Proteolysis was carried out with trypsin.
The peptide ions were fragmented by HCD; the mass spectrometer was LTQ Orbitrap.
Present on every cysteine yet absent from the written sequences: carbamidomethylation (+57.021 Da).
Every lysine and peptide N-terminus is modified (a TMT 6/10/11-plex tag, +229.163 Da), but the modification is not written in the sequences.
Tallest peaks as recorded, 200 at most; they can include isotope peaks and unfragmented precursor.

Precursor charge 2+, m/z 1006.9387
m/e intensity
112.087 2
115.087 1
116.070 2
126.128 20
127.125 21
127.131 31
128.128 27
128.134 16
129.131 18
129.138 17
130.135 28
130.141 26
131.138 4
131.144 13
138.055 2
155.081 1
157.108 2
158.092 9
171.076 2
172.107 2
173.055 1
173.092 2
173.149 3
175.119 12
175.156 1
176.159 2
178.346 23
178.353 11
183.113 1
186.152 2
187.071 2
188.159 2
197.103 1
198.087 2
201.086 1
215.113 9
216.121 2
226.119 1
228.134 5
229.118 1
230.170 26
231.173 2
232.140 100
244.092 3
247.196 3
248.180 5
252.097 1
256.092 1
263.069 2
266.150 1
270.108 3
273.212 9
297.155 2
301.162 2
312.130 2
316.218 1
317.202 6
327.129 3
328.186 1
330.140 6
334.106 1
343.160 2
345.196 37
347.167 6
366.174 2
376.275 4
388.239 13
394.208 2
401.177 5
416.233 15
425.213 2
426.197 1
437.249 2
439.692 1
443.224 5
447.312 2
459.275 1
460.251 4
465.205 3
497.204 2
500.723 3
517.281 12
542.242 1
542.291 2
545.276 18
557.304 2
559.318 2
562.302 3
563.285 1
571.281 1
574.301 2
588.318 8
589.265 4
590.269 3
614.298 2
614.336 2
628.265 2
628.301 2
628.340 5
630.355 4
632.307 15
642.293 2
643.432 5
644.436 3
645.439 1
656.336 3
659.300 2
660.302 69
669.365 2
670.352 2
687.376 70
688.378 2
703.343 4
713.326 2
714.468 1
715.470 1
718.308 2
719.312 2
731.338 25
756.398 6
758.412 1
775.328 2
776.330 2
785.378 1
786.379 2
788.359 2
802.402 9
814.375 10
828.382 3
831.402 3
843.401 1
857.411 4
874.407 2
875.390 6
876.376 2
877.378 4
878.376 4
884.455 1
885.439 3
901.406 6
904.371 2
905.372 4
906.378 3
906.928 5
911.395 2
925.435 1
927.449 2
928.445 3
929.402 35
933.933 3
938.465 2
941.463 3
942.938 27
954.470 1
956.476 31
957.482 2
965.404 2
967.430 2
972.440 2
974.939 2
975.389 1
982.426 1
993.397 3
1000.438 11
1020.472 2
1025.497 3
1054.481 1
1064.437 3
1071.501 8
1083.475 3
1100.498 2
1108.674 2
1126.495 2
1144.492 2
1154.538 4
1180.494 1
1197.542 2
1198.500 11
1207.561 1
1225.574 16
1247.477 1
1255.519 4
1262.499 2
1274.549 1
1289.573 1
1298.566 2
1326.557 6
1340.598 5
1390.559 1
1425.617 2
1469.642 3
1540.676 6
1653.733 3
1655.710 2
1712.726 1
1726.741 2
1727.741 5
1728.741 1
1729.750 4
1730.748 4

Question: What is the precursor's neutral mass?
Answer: Take the m/z, subtract 1.00728, multiply what remains by 2, and you get 2011.863 Da.

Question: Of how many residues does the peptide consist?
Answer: Residues: 17.

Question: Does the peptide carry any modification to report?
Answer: Yes, report oxidation on M6 and oxidation on M9.

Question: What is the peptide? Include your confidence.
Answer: DAEDAM(ox)DAM(ox)DGAVLDGR, probability 99%

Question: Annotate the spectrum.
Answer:
mz,ion
112.087,R-NH3 immonium
126.128,reporter ion
127.125,reporter ion
127.131,reporter ion
128.128,reporter ion
128.134,reporter ion
129.131,reporter ion
129.138,reporter ion
130.135,reporter ion
130.141,reporter ion
131.138,reporter ion
131.144,reporter ion
157.108,y1-H2O
158.092,y1-NH3
173.055,int DG
173.092,int AE-CO
175.119,y1
187.071,int DA
201.086,int AE
215.113,y2-NH3
228.134,int GAV
229.118,int LD
230.170,whole tag
231.173,whole tag 13C
232.140,y2
244.092,int DGA
263.069,int M(ox)D
317.202,a1
328.186,int VLD
330.140,y3-NH3
334.106,int DAM(ox)
343.160,int DGAV
345.196,b1
347.167,y3
388.239,a2
416.233,b2
443.224,y4-NH3
460.251,y4
517.281,a3
542.291,y5-NH3
545.276,b3
559.318,y5
630.355,y6
632.307,a4
642.293,b4-H2O
660.302,b4
669.365,y7-H2O
670.352,y7-NH3
687.376,y7
688.378,y7 13C
703.343,a5
713.326,b5-H2O
731.338,b5
785.378,y8-NH3
802.402,y8
814.375,b6-CH4SO
885.439,y9-CH4SO
929.402,b7-CH4SO
956.476,y10-CH4SO
957.482,y10-CH4SO 13C
965.404,a7
974.939,p-CH4SO 2+
975.389,b7-H2O
993.397,b7
1000.438,b8-CH4SO
1020.472,y10
1064.437,b8
1071.501,y11-CH4SO
1262.499,b10-CH4SO
1289.573,y13-CH4SO
1390.559,b12-CH4SO

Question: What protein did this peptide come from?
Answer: Serine/arginine-rich splicing factor 2 (SRSF2, Q01130, Homo sapiens), residues 67 to 83; number of other genes with the same peptide: 1.

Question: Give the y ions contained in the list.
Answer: y1, y2, y3, y4, y5, y6, y7, y8 and y10.